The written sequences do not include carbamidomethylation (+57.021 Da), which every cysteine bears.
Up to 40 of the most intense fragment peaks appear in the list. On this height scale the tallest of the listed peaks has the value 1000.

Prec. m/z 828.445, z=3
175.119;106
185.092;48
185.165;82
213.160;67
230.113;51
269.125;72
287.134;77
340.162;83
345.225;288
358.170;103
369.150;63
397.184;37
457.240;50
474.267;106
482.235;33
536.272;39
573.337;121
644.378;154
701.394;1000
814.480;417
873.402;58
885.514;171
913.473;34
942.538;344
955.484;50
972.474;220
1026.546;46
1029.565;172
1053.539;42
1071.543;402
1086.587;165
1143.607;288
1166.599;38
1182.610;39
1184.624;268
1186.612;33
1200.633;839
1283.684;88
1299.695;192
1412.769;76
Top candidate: SAAGAGTDNKVVIVGGGSGALGAVEGLR
Match confidence: 0.99
Mods: none | Molecular formula: C104H179N33O37 | Calculated monoisotopic mass: 2482.3140 Da | Matched intensity: 96% | Cleavages seen: 20 of 27 | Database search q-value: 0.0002
Explained peaks:
y7	701.394
y14	1200.633
y8	814.480
b12	1071.543
y10	942.538
y13	1143.607
y3	345.225
b13	1184.624
b11	972.474
y15	1299.695
y11	1029.565
y9	885.514
y12	1086.587
y6	644.378
y5	573.337
y1	175.119
y4	474.267
b5	358.170
b14	1283.684
b5-H2O	340.162
internal-VI-CO	185.165
b4	287.134
y16	1412.769
b4-H2O	269.125
internal-VI	213.160
b10	873.402
b3	230.113
y4-NH3	457.240
y22-NH3++	1026.546
b12-H2O	1053.539
b12++	536.272
y14-H2O	1182.610
b13-H2O	1166.599
b6-H2O	397.184

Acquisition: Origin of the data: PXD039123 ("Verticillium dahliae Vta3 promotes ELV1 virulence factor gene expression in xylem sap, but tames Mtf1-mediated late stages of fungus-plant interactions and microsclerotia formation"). The sample material stems from Verticillium dahliae JR2. Sample conditions: strain: JR2; material: mycelium; medium: potato dextrose medium; time: 5 days growth; extract: GFP-Trap pull-down eluate. The digesting enzyme was trypsin. Instrument used: Q Exactive HF. Multiply charged fragments may be listed at their singly charged m/z, since the data were charge-deconvoluted.